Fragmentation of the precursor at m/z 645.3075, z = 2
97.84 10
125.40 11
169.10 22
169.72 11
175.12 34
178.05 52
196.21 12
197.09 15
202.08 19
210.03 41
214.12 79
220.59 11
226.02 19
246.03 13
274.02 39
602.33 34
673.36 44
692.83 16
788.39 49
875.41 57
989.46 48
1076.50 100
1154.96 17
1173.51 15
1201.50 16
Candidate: VNSNSDAANLER [0.99]
Modifications: none
Molecular formula: C50H84N18O22
Theoretical neutral mass: 1288.6008 Da
Precursor error: -0.2 ppm
Matched intensity: 63%
Bonds covered: 7 of 11
Source protein: Iron complex outermembrane recepter protein (SAMN05444388_11291, A0A1M5TY00)
Location: 206-217
Residues whose order the peaks leave open: V1-N2, A8-E11
Annotated peaks: y1 at 175.12, y5 at 602.33, y6 at 673.36, y7 at 788.39, y8 at 875.41, y9 at 989.46, y10 at 1076.50, b2 at 214.12, y11-NH3 at 1173.51, b2-NH3 at 197.09, internal NS at 202.08

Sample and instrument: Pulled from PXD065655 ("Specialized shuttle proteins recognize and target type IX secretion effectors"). The biological source of the sample is Flavobacterium johnsoniae. The sample: strain: CJ1827 (streptomycin-resistant derivative of ATCC 17061); material: cell lysate; medium: Casitone Yeast Extract (CYE); extract: anti-GFP co-immunoprecipitation after DSSO cross-linking. Digestion enzyme: trypsin. What were the spectra measured on? Q Exactive Plus. These are deconvoluted peaks, so an ion of higher charge, the precursor included, can appear at its 1+ m/z.